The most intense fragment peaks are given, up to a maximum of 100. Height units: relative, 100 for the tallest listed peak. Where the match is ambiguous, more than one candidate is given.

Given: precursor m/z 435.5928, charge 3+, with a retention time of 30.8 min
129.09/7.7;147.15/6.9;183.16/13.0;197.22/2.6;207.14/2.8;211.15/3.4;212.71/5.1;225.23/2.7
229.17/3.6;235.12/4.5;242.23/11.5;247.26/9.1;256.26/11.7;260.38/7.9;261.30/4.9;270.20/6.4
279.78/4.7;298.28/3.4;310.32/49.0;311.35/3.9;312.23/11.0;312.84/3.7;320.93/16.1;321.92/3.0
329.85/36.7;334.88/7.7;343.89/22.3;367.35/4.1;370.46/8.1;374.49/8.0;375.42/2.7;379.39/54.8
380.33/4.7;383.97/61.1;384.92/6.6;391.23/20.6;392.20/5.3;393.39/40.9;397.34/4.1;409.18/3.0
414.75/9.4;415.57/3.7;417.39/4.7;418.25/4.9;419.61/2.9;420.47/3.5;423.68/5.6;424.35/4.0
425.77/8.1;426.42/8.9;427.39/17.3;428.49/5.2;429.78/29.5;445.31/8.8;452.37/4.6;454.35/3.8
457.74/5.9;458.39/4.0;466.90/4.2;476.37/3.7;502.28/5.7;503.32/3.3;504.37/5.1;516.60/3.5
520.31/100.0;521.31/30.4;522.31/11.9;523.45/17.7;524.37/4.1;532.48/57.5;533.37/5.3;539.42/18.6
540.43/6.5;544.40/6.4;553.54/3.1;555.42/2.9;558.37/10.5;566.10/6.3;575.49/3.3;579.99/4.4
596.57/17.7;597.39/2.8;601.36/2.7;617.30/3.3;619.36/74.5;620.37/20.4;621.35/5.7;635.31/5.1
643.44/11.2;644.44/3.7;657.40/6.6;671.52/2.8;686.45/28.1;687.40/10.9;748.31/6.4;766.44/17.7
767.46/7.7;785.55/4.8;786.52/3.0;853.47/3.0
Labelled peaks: 520.31 -> y4, 619.36 -> y5, 383.97 -> y6++, 532.48 -> y9++, 310.32 -> y5++, 393.39 -> b7++, 521.31 -> y4 13C, 429.78 -> parent-H2O+++, 686.45 -> b6, 343.89 -> b6++, 391.23 -> y3, 620.37 -> y5 13C, 539.42 -> b5, 523.45 -> b9++ or y9-H2O++, 596.57 -> y10++, 766.44 -> y6, 427.39 -> y7++, 242.23 -> b2, 687.40 -> b6 13C, 147.15 -> y1, 540.43 -> b5 13C, 502.28 -> y4-H2O, 392.20 -> y3 13C, 785.55 -> b7, 452.37 -> b4, 853.47 -> y7, 786.52 -> b7 13C, 225.23 -> b2-NH3
Interpretation: LKPISFVEMIK
How sure: 99%
Other candidates: none close
PTMs: none
Precursor error: -0.6 ppm
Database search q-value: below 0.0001
Stretches of unproven order: P3-I4, M9-I10

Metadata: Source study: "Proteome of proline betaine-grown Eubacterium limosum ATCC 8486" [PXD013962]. Sample organism: Eubacterium limosum. Sample conditions: strain: ATCC 8486; material: cells; medium: defined medium with 50 mM proline betaine; treatment: growth substrate proline betaine. Enzymatic digestion was performed using trypsin. Run on Orbitrap Fusion. Fragment tolerance: 0.5 m/z.